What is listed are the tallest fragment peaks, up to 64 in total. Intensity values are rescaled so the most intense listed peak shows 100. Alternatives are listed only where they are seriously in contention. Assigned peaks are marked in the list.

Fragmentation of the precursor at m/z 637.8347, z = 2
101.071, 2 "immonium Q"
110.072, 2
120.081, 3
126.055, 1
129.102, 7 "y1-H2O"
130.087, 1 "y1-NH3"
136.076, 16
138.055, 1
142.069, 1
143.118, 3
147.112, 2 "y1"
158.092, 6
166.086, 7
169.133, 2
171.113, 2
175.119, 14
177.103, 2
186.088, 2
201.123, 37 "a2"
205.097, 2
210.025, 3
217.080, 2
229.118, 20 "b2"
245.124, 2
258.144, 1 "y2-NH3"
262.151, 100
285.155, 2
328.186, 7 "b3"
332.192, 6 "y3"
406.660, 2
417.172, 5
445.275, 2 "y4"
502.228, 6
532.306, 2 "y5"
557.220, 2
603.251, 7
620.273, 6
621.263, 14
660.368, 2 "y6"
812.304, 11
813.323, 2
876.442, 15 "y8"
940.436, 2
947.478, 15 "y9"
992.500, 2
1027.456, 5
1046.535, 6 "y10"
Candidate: DIVASEQSLGQK (high)
Chemical formula: C53H91N15O21
Mass error: +2.7 ppm
Backbone bonds with an ion: 8 of 11
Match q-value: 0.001
Taxon: Homo sapiens

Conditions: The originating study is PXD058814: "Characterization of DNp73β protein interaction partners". The sample was prepared from Homo sapiens. Conditions of this sample: strain: Saos-2; material: cells; genotype: adenoviral overexpression of DNp73beta; extract: co-immunoprecipitate. Proteolytic enzyme: trypsin. The instrument in this experiment was Q Exactive HF; ions were fragmented by HCD.